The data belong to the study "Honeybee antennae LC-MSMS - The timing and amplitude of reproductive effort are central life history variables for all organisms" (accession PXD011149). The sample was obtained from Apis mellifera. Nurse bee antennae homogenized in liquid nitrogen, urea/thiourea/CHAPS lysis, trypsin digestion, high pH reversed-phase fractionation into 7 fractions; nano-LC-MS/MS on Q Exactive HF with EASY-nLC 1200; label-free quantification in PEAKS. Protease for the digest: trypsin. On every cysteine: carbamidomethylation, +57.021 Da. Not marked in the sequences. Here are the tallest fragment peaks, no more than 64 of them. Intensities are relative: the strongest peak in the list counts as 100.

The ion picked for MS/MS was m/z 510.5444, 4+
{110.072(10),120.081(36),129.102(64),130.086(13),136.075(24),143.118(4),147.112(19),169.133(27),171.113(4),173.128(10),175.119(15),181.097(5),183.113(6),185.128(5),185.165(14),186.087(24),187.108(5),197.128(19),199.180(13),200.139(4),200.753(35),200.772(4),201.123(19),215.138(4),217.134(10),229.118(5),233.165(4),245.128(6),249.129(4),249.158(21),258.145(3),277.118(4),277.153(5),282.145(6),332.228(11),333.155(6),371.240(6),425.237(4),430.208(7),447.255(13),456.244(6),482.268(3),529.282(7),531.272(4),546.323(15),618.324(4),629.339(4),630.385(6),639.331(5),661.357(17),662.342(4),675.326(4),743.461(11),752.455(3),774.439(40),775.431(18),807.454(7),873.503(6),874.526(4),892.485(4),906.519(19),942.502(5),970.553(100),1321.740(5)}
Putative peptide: IKPTTPFGQVPVLDVDGKK
Assignment confidence: 90%
PTMs: none; Theoretical neutral mass: 2038.1463 Da; Backbone bonds with an ion: 7 of 18; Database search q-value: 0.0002; Source protein: glutathione transferase (LOC552283, A0A7M7L0F8); Residues: 270-288; Species: Apis mellifera
Assigned peaks:
  147.112 y1
  332.228 y3
  447.255 y4
  546.323 y5
  661.357 y6
  774.439 y7
  873.503 y8
  129.102 y1-H2O
  130.086 y1-NH3
  333.155 int(FGQ)
  425.237 int(PVLD)
  430.208 int(PFGQ)
  639.331 int(PVLDVD)
  120.081 F immonium